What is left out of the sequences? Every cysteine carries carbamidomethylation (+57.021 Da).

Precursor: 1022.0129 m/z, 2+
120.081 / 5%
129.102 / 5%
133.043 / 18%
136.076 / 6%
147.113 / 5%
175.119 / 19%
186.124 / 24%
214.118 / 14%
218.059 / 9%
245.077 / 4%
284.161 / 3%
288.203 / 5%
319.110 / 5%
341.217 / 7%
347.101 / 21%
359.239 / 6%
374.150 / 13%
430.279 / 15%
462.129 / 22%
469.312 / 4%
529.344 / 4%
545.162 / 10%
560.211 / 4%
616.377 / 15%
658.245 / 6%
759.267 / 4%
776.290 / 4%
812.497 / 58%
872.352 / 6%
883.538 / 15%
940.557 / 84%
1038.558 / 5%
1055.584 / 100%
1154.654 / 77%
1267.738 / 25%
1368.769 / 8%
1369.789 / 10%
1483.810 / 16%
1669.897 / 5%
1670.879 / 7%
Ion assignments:
m/z 175.12: y1
m/z 288.20: y2
m/z 359.24: y3
m/z 430.28: y4
m/z 529.34: y5
m/z 616.38: y6
m/z 812.50: y8
m/z 883.54: y9
m/z 940.56: y10
m/z 1055.58: y11
m/z 1154.65: y12
m/z 1267.74: y13
m/z 1483.81: y15
m/z 214.12: b2
m/z 374.15: b3
m/z 560.21: b5
m/z 776.29: b7
m/z 1038.56: y11-NH3
m/z 759.27: b7-NH3
m/z 872.35: b8-NH3
m/z 186.12: a2
m/z 218.06: int CG
m/z 245.08: int ED
m/z 284.16: int PVS
m/z 347.10: int CGE
m/z 462.13: int CGED
m/z 133.04: Imm-C(cam)
Rank 1: NVCGEDTLVN[Deamidated]GAPVSVAALR
Reliability: high
Bonds covered: 15 of 19
Precursor neutral mass: 2042.011 Da
Order not fixed by the main ion series: N1-V2, G4-E5, D6-T7, P13-V14

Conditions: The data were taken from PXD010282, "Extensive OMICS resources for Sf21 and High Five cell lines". The study's record names Spodoptera frugiperda and Trichoplusia ni. Proteins were cut into peptides with trypsin. Charge deconvolution was applied to those fragments whose charge was readable.